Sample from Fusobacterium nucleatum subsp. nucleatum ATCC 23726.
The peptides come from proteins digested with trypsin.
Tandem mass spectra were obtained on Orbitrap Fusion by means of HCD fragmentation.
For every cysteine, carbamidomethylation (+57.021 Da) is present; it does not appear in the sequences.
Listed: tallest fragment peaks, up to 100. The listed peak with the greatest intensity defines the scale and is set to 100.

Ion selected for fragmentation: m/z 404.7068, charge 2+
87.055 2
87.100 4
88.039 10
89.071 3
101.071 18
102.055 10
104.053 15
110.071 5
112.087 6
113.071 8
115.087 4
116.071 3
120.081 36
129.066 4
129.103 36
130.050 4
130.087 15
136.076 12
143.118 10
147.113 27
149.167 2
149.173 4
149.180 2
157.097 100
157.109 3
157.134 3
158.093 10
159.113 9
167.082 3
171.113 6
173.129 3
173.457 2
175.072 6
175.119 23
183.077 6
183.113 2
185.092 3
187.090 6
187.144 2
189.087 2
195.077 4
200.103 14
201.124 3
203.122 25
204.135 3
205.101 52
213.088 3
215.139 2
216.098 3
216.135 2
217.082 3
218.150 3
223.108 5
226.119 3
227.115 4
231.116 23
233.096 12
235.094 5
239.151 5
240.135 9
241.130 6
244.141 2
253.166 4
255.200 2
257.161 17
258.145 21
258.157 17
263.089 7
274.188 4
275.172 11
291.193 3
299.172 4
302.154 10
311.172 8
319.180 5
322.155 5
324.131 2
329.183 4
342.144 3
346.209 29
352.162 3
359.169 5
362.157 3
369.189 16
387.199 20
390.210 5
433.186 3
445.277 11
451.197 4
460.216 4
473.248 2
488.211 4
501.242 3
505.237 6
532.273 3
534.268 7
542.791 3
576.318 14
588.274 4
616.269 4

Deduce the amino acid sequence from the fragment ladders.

Precursor m/z 404.7068, charge 2+, neutral mass 807.399 Da.

y series from the C-terminal end, starting value H2O + H+ (19.018):
y1 147.113: +128.095 = K
y2 275.172: +128.059 = Q
y3 346.209: +71.037 = A
y4 445.277: +99.068 = V
y5 576.318: +131.041 = M
MH+ exceeds the last y ion by 232.09, corresponding to a mass that would fit M + T

That gives [232.09 Da]MVAQK; these steps do not settle the rest.

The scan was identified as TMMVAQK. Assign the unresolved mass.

Gap 232.09 -> TM (232.088)
Its calculated mass is 807.398 Da, and the precursor gives 807.399.

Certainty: high, 99%
Fragment annotation: 101.071 imm Q, 104.053 imm M, 129.103 y1-H2O, 130.087 y1-NH3, 147.113 y1, 205.101 a2, 233.096 b2, 257.161 y2-H2O, 258.145 y2-NH3, 275.172 y2, 299.172 int(VAQ), 302.154 int(MVA), 329.183 y3-NH3, 346.209 y3, 362.157 int(MMV), 445.277 y4, 576.318 y5
Looks chimeric with: DSREQFEM[Oxidation]R [z=3] - 175.119 y1, 322.155 y2, 359.169 b3, 451.197 y3, 488.211 b4, 616.269 b5